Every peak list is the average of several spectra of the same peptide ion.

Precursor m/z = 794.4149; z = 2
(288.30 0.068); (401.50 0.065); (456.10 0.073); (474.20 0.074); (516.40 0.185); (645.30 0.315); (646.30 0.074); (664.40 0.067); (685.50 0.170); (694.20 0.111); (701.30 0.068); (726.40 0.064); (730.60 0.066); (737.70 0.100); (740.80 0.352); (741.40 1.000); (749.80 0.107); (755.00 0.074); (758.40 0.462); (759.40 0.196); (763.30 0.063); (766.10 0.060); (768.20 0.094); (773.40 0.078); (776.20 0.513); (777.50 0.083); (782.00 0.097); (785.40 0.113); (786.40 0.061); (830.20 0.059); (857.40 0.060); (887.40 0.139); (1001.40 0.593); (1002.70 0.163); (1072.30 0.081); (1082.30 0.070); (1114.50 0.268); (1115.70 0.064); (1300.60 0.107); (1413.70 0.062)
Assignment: LSSGEINEIEDIIR
Est. probability: 0.99
Alternatives: -
Mods: none | Share of listed intensity explained: 65% | Backbone bonds with an ion: 9 of 13
Peak labels: [(741.40, "y6-NH3"), (1001.40, "y8"), (758.40, "y6"), (645.30, "y5"), (1114.50, "y9"), (759.40, "y6 13C"), (516.40, "y4"), (685.50, "y12-H2O++"), (887.40, "y7"), (785.40, "p-H2O++"), (694.20, "y12++"), (1300.60, "y11 or b12"), (737.70, "y13++"), (474.20, "b5"), (646.30, "y5 13C"), (456.10, "b5-H2O"), (701.30, "b7"), (1115.70, "y9 13C"), (1413.70, "b13"), (830.20, "b8")]

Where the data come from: The sample originates from Schizosaccharomyces pombe. Dissociation method: CID. Low-resolution MS/MS; allow 0.5 m/z on fragment masses.